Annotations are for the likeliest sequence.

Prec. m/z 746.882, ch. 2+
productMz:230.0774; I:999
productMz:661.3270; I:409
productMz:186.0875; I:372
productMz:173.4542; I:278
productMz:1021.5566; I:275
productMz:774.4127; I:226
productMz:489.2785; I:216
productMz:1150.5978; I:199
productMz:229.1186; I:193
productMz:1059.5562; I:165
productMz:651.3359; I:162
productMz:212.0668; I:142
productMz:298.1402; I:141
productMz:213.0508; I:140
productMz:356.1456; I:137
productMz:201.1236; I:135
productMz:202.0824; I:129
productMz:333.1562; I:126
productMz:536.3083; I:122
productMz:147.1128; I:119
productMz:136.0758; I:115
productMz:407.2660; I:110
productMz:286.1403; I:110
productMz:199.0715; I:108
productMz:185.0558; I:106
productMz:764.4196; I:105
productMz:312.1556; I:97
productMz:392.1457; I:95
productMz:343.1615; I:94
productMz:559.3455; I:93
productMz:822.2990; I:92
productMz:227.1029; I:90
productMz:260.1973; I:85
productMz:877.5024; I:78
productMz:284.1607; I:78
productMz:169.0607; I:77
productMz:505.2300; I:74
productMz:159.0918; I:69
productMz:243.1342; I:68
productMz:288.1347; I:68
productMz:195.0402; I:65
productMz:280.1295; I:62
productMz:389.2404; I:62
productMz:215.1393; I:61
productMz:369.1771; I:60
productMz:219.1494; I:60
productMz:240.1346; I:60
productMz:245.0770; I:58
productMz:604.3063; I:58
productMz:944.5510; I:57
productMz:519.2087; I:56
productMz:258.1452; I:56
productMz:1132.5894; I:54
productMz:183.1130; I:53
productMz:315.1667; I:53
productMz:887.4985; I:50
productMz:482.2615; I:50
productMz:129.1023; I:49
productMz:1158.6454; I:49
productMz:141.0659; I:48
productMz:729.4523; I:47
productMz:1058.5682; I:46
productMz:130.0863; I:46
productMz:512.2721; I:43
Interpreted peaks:
mz,ion
129.1023,y1-H2O
130.0863,y1-NH3
147.1128,y1
202.0824,a2
212.0668,b2-H2O
213.0508,b2-NH3
230.0774,b2
240.1346,int. GSL-H2O
258.1452,int. GSL
260.1973,y2
315.1667,a3
343.1615,b3
392.1457,int. DEF
407.2660,y3
505.2300,int. IDEF
536.3083,y4
651.3359,y5
764.4196,y6
877.5024,y7
1021.5566,y9
1132.5894,y10-H2O
1150.5978,y10
Candidates: {"DNIEGSLIDEFLK": 0.99}
Mods: none; Elemental formula: C66H105N15O24; Calculated mass: 1491.7457 Da; Bonds covered: 10 of 12; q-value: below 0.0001; Protein: TetR family transcriptional regulator (HMPREF0397_0081, D5RA46); Residues: 104-116; Precursor neutral mass: 1491.749 Da
Apparently also in the isolation window: ANFVDGLVDGLLEK/2 at m/z 745.40, with b2 186.0875, b3 333.1562, y3 389.2404, y5 559.3455, y10 1058.5682

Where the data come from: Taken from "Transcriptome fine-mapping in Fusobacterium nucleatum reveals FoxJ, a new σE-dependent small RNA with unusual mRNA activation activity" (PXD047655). The sample material stems from Fusobacterium nucleatum subsp. nucleatum ATCC 23726. Sample conditions: strain: ATCC 23726; material: cells; genome: NZ_CP028109.1. Protease for the digest: trypsin. Instrument: Orbitrap Fusion (fragmentation by HCD).